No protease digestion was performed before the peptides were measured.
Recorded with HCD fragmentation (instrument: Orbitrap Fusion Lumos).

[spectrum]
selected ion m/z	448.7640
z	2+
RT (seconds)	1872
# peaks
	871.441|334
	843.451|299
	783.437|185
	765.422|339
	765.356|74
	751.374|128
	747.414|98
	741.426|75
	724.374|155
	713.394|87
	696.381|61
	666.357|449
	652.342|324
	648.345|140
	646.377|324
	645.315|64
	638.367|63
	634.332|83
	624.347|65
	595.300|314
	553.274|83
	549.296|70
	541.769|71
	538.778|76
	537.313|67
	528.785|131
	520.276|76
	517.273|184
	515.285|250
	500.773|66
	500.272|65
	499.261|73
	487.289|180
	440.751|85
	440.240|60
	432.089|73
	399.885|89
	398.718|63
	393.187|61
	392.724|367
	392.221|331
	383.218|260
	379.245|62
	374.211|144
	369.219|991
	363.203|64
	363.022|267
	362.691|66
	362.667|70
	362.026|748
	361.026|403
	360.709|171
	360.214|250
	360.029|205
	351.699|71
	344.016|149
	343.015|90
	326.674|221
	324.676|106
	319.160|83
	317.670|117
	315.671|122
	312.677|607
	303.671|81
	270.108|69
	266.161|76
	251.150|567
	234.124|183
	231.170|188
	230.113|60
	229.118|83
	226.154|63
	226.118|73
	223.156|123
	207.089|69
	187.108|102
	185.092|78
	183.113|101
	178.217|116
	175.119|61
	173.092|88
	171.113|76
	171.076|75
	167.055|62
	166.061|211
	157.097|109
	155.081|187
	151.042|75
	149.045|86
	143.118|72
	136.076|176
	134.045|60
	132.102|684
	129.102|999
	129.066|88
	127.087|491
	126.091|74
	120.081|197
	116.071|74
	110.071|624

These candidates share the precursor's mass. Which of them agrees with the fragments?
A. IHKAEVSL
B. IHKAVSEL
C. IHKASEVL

Answer: C

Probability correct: 99%
Ions assigned:
132.10 y1
110.07 imm H
251.15 b2
666.36 b6
765.42 b7
392.22 y7^2
646.38 y6
383.22 b7^2
360.21 y3
231.17 y2
783.44 y7
374.21 b7-H2O^2
648.35 b6-H2O
223.16 a2
324.68 b6-H2O^2
747.41 b7-H2O
537.31 b5
500.27 y5-H2O
379.25 b3